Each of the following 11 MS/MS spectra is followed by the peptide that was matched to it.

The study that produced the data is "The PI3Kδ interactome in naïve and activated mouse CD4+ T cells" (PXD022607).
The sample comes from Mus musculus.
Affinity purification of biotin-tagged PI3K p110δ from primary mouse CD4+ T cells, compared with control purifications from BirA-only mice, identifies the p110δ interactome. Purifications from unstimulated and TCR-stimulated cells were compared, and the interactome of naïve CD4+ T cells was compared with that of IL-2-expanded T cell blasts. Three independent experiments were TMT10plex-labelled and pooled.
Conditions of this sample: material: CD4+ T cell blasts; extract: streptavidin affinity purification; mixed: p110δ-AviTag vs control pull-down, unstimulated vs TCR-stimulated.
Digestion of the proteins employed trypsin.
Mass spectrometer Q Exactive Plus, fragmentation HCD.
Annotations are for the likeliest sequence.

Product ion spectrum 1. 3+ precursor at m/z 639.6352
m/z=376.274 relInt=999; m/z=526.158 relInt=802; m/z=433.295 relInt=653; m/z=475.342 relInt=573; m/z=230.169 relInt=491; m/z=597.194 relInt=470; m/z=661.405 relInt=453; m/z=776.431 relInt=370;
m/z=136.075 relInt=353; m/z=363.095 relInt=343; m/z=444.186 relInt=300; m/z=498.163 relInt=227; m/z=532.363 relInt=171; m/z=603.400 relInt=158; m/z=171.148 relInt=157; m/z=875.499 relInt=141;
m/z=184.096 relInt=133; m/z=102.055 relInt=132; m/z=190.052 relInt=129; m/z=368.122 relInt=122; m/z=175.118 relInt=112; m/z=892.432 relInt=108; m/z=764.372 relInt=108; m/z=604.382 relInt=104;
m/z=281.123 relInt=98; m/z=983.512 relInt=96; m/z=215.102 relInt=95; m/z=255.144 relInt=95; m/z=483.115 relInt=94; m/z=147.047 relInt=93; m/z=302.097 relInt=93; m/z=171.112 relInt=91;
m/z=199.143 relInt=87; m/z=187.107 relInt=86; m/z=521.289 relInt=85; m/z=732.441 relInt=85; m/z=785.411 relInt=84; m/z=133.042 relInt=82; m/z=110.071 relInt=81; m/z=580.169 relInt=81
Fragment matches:
102.055 → immonium E
175.118 → y1
190.052 → b1
785.411 → y7
983.512 → y9
Suggested sequence: (ac)-M(ox)QEM(ox)NLLPTPESPVTR - 90%
PTMs: acetylation on the N-terminus, oxidation on M1 and oxidation on M4 | Intensity explained: 6%

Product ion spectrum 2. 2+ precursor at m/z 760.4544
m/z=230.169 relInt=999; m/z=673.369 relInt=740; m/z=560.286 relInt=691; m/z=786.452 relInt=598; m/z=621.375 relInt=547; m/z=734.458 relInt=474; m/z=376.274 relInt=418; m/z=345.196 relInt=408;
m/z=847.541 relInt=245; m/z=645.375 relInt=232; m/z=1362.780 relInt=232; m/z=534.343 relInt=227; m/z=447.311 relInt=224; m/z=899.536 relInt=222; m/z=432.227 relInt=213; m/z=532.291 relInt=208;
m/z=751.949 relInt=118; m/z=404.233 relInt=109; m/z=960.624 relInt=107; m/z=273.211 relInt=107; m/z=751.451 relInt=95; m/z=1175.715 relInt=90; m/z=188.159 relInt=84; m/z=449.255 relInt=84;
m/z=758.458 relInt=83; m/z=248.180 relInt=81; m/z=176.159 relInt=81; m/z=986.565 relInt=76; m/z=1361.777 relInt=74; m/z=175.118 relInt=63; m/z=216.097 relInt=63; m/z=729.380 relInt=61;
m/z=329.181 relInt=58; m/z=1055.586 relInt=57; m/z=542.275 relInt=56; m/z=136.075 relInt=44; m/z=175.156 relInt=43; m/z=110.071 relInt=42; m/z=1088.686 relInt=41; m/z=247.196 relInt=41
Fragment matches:
216.097 → int. SQ
230.169 → intact tag
329.181 → int. SQL
345.196 → b1
376.274 → y1
404.233 → a2
432.227 → b2
447.311 → y2
532.291 → a3
534.343 → y3
542.275 → b3-H2O
560.286 → b3
621.375 → y4
645.375 → a4
673.369 → b4
734.458 → y5
751.451 → precursor-H2O^2
751.949 → precursor-NH3^2
758.458 → a5
786.452 → b5
847.541 → y6
899.536 → b6
960.624 → y7
986.565 → b7
1055.586 → b8-H2O
1088.686 → y8
1175.715 → y9
Suggested sequence: (tmt)-DSQLIISSAK(tmt) - 99%
PTMs: a TMT 6/10/11-plex tag on the N-terminus and a TMT 6/10/11-plex tag on K10 | Intensity explained: 88%

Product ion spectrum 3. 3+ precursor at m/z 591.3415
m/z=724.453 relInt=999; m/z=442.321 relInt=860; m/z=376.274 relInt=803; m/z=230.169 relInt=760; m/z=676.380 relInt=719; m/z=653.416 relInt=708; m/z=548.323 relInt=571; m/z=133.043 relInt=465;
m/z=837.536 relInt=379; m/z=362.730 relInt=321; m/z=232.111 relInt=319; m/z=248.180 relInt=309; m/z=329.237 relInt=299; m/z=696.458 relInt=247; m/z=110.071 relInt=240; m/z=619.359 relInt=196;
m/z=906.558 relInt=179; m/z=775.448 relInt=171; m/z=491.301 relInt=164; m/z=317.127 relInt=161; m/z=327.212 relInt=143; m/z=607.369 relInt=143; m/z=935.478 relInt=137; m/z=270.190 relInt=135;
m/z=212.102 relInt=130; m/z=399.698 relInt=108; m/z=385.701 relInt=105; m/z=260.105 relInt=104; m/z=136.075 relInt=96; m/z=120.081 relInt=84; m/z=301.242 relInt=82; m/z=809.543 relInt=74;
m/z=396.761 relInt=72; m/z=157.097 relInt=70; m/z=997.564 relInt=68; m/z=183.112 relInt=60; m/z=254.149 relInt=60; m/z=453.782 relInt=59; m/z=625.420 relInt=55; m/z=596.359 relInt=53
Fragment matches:
133.043 → immonium C(cam)
157.097 → int. VG
212.102 → int. PN
230.169 → intact tag
232.111 → int. C(cam)V-CO
260.105 → int. C(cam)V
301.242 → a1
317.127 → int. C(cam)VG
329.237 → b1
376.274 → y1
442.321 → b2
491.301 → y2
548.323 → y3
619.359 → y4
625.420 → a4
653.416 → b4
676.380 → y5
696.458 → a5
724.453 → b5
775.448 → y6
809.543 → a6
837.536 → b6
935.478 → y7
997.564 → b7
Suggested sequence: (tmt)-VLPNAIC(cam)VGAGDK(tmt) - 99%
PTMs: a TMT 6/10/11-plex tag on the N-terminus, carbamidomethylation on C7 and a TMT 6/10/11-plex tag on K13 | Intensity explained: 80%

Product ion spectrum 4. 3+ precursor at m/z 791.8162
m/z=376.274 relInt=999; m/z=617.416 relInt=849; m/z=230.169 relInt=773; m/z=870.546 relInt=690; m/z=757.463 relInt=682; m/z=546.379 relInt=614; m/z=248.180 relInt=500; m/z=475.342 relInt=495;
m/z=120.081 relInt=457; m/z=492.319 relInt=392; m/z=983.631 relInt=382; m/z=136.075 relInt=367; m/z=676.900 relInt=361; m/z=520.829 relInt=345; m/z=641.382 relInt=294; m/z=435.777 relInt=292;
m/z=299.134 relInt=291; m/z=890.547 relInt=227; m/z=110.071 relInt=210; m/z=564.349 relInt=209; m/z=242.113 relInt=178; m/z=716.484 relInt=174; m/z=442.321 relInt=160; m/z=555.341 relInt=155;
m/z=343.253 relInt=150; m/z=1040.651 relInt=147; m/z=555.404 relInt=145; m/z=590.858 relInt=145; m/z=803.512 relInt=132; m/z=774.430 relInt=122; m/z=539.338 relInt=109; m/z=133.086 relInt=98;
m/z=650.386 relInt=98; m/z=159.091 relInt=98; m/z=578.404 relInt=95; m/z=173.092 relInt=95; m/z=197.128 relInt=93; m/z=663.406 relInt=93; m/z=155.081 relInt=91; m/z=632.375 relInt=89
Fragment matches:
155.081 → int. AT-H2O
173.092 → int. AT
230.169 → intact tag
343.253 → b1
376.274 → y1
442.321 → b2
475.342 → y2
546.379 → y3
555.404 → b3
617.416 → y4
716.484 → y5
757.463 → b5
803.512 → y6
870.546 → b6
890.547 → y7
983.631 → b7
1040.651 → b8
Suggested sequence: (tmt)-LVLSDLLGSATALSSVAAVK(tmt) - 99%
PTMs: a TMT 6/10/11-plex tag on the N-terminus and a TMT 6/10/11-plex tag on K20 | Intensity explained: 57%

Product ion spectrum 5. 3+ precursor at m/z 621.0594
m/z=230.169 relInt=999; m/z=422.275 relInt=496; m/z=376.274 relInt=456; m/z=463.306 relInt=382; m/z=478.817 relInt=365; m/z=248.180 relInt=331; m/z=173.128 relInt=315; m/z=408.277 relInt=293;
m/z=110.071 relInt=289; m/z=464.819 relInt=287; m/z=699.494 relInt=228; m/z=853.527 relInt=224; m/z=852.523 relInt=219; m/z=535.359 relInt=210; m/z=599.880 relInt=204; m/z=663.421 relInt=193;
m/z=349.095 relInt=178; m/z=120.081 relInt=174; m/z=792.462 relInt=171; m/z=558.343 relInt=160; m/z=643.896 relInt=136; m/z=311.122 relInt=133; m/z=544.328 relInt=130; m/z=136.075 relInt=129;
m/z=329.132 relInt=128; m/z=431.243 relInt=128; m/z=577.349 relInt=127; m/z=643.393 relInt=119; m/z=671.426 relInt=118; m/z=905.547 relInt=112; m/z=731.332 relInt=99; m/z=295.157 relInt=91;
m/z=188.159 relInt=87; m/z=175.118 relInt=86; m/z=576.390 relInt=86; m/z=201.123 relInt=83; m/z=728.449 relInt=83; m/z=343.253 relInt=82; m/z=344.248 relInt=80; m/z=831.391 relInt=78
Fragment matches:
230.169 → intact tag
376.274 → y1
422.275 → b3^2
463.306 → y2
478.817 → b4^2
535.359 → b5^2
576.390 → y3
599.880 → b6^2
643.393 → b7^2
643.896 → b7^2+i
663.421 → y4
792.462 → y5
905.547 → y6
Suggested sequence: (tmt)-K(tmt)QQLLESLSK(tmt) - 99%
PTMs: a TMT 6/10/11-plex tag on the N-terminus, a TMT 6/10/11-plex tag on K1 and a TMT 6/10/11-plex tag on K10 | Intensity explained: 47%

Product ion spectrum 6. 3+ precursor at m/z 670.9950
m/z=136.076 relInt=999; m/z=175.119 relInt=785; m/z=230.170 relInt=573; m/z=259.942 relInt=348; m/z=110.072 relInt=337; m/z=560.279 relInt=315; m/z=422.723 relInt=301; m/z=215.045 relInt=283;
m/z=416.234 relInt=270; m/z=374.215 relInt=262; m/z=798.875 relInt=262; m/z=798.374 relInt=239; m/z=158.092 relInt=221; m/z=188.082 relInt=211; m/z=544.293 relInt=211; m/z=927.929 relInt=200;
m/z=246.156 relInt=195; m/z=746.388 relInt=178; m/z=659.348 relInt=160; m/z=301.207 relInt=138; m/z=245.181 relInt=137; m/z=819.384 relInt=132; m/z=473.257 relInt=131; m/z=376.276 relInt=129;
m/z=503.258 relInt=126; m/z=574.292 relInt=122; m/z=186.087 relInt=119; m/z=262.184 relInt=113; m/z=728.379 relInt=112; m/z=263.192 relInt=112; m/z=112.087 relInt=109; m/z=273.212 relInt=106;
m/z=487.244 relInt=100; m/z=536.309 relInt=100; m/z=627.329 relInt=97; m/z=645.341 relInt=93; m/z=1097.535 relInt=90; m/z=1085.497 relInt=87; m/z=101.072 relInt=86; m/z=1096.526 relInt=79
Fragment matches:
101.072 → immonium Q
112.087 → immonium R-NH3
136.076 → immonium Y
158.092 → y1-NH3
175.119 → y1
230.170 → intact tag
273.212 → a1
301.207 → b1
374.215 → y3
416.234 → b2
422.723 → y7^2
473.257 → b3
487.244 → y8^2
503.258 → y4
544.293 → b4
574.292 → y5
627.329 → b5-H2O
645.341 → b5
728.379 → b6-H2O
746.388 → b6
798.374 → y14^2
798.875 → y14^2+i
819.384 → b13^2
1085.497 → y9-NH3
Suggested sequence: (tmt)-ADGATTYEENRAEAQR - 99%
PTMs: a TMT 6/10/11-plex tag on the N-terminus | Intensity explained: 66%

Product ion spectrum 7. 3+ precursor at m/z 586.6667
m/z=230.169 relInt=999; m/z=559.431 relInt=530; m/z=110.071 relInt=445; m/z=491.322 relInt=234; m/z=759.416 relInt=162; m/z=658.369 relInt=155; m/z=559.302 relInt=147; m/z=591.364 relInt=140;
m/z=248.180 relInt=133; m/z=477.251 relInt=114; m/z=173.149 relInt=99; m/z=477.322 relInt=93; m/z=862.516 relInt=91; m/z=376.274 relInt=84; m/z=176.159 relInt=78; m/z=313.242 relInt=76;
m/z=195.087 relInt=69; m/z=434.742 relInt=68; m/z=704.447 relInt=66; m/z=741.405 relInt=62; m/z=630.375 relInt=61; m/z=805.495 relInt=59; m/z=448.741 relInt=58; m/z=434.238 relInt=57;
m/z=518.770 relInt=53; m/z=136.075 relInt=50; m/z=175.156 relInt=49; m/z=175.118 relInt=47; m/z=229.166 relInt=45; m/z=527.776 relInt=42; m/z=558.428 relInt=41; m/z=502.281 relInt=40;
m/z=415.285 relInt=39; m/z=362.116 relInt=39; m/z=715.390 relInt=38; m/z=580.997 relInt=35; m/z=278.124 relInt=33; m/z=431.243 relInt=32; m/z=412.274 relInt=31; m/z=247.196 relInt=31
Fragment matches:
110.071 → immonium H
230.169 → intact tag
376.274 → y1
431.243 → b2
448.741 → b7^2
477.251 → b8^2
477.322 → y2
502.281 → b3
518.770 → b9-H2O^2
527.776 → b9^2
559.302 → b4
580.997 → precursor-NH3^3
591.364 → y3
630.375 → a5
658.369 → b5
704.447 → y4
741.405 → b6-H2O
759.416 → b6
805.495 → y5
862.516 → y6
Suggested sequence: (tmt)-SNAGVTHGTINTK(tmt) - 99%
PTMs: a TMT 6/10/11-plex tag on the N-terminus and a TMT 6/10/11-plex tag on K13 | Intensity explained: 62%

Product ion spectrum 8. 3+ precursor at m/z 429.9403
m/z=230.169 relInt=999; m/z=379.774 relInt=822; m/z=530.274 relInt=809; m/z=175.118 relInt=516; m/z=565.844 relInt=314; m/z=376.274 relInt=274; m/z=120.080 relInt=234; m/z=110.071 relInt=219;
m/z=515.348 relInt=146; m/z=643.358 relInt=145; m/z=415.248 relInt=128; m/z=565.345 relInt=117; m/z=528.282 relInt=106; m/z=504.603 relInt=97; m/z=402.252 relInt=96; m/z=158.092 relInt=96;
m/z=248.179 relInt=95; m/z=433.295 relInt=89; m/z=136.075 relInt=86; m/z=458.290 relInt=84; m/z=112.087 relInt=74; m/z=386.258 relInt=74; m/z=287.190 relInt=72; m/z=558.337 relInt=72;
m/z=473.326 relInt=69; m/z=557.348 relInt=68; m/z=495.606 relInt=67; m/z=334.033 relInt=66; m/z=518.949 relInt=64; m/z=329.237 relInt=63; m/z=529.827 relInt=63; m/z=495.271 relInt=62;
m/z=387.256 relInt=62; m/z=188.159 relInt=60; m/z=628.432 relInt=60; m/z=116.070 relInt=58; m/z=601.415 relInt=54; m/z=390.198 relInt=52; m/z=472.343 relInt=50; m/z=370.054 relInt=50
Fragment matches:
112.087 → immonium R-NH3
158.092 → y1-NH3
175.118 → y1
230.169 → intact tag
287.190 → b1
379.774 → y4^2
387.256 → a2
415.248 → b2
515.348 → y2-NH3
530.274 → b3
557.348 → b6^2
628.432 → y3-NH3
643.358 → b4
Suggested sequence: (tmt)-GQDLLK(tmt)R - 98%
PTMs: a TMT 6/10/11-plex tag on the N-terminus and a TMT 6/10/11-plex tag on K6 | Intensity explained: 59%

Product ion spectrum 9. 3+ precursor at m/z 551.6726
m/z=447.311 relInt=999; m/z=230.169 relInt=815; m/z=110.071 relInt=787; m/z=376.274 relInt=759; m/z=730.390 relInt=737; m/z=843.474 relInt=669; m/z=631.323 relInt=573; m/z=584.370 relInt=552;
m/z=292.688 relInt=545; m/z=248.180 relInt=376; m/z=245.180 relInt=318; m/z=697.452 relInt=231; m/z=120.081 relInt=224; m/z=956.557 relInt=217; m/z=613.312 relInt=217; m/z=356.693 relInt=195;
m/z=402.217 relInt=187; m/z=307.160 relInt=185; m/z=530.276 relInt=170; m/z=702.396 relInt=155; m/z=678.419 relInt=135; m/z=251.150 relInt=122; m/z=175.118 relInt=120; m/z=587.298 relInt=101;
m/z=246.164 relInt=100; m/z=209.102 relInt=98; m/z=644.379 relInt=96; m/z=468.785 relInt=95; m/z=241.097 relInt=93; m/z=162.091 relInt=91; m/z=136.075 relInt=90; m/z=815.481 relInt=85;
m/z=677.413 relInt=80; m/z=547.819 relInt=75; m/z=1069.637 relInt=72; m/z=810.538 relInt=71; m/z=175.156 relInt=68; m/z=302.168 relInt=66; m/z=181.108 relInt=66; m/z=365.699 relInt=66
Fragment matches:
110.071 → immonium H
181.108 → int. HA-CO
209.102 → int. HA
230.169 → intact tag
251.150 → int. LH
292.688 → y3^2
376.274 → y1
402.217 → b2
447.311 → y2
530.276 → b3
584.370 → y3
613.312 → b4-H2O
631.323 → b4
697.452 → y4
702.396 → a5
730.390 → b5
810.538 → y5
815.481 → a6
843.474 → b6
956.557 → b7
1069.637 → b8
Suggested sequence: (tmt)-GDQTVLILHAK(tmt) - 99%
PTMs: a TMT 6/10/11-plex tag on the N-terminus and a TMT 6/10/11-plex tag on K11 | Intensity explained: 76%

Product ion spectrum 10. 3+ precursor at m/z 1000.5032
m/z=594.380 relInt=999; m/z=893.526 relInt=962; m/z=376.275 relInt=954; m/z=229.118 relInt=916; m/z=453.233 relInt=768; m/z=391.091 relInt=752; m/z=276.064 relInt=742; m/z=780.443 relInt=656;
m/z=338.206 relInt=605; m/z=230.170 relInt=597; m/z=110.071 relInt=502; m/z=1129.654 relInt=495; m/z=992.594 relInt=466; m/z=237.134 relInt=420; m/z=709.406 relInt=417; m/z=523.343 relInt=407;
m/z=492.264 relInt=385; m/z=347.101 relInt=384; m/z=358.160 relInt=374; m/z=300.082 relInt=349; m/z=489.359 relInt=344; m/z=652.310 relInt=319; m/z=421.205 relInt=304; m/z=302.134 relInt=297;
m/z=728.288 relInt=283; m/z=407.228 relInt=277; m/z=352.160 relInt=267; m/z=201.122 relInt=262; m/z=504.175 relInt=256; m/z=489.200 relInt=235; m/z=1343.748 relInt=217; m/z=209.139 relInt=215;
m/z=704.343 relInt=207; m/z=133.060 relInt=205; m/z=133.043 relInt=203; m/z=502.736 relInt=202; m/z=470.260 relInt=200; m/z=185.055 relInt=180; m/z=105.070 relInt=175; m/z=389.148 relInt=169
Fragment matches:
110.071 → immonium H
230.170 → intact tag
376.275 → y1
421.205 → b5^2
489.359 → y2
492.264 → b2
502.736 → b6^2
652.310 → b9^2
704.343 → b4
Suggested sequence: (tmt)-FDPDHYLADFFEDEAVEQILK(tmt) - 90%
PTMs: a TMT 6/10/11-plex tag on the N-terminus and a TMT 6/10/11-plex tag on K21 | Intensity explained: 22%

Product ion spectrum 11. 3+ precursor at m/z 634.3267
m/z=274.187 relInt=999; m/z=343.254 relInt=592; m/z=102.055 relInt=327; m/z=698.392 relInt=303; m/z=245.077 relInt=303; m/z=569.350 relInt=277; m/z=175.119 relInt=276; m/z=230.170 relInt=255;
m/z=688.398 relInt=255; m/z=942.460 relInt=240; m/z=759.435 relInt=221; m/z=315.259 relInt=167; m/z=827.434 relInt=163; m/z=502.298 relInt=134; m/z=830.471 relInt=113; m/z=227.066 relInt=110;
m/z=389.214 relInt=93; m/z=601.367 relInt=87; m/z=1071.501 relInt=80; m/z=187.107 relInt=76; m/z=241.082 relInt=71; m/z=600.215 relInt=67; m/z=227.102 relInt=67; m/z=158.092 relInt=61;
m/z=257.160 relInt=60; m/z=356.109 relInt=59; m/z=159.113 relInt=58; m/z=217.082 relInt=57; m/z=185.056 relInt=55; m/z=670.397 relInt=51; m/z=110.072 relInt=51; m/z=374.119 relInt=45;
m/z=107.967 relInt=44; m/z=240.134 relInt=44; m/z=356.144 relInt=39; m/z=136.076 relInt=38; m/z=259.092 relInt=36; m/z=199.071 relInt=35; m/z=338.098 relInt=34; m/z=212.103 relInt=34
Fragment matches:
102.055 → immonium E
158.092 → y1-NH3
159.113 → int. SV-CO
175.119 → y1
187.107 → int. SV
217.082 → int. ED-CO
227.066 → int. ED-H2O
227.102 → int. PE
230.170 → intact tag
241.082 → int. EE-H2O
245.077 → int. ED
257.160 → y2-NH3
259.092 → int. EE
274.187 → y2
315.259 → a1
343.254 → b1
356.109 → int. EED-H2O
356.144 → int. PEE
374.119 → int. EED
389.214 → y3
502.298 → y4
569.350 → b3
600.215 → int. PEEED
601.367 → y5
670.397 → a4
688.398 → y6
698.392 → b4
759.435 → y7
827.434 → b5
830.471 → y8
942.460 → b6
1071.501 → b7
Suggested sequence: (tmt)-IPEEEDEAASVLDVR - 99%
PTMs: a TMT 6/10/11-plex tag on the N-terminus | Intensity explained: 94%